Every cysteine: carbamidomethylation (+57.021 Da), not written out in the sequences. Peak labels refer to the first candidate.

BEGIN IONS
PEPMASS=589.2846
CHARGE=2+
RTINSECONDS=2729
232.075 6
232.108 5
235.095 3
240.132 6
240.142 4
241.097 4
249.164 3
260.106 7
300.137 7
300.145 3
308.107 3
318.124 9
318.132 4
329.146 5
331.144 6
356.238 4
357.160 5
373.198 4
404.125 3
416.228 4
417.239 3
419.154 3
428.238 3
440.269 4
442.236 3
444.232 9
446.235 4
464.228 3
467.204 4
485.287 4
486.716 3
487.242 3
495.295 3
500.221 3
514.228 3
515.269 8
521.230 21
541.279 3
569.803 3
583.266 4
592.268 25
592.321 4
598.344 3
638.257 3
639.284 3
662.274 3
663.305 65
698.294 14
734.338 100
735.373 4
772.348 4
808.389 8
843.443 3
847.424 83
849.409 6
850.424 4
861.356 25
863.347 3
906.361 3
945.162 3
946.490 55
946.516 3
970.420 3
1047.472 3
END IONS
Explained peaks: 734.338 is y_6; 847.424 is y_7; 663.305 is y_5; 946.490 is y_8; 592.268 is y_4; 521.230 is y_3; 444.232 is b_4; 318.124 is y_2-NH3; 515.269 is b_5; 260.106 is int(CV); 331.144 is b_3; 232.075 is b_2
Peptide: ACVLAAAWCR
Confidence in the match: 99%
Runners-up: n/a
PTMs: only the fixed ones
Precursor mass error: +1.2 ppm
Explained intensity: 64%
Cleavages seen: 6 of 9
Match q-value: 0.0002
Measured neutral mass: 1176.555 Da

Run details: Organism(s): Adineta vaga. The sample: material: whole animal soluble protein extract. The sample was digested using trypsin. Instrument: timsTOF Pro.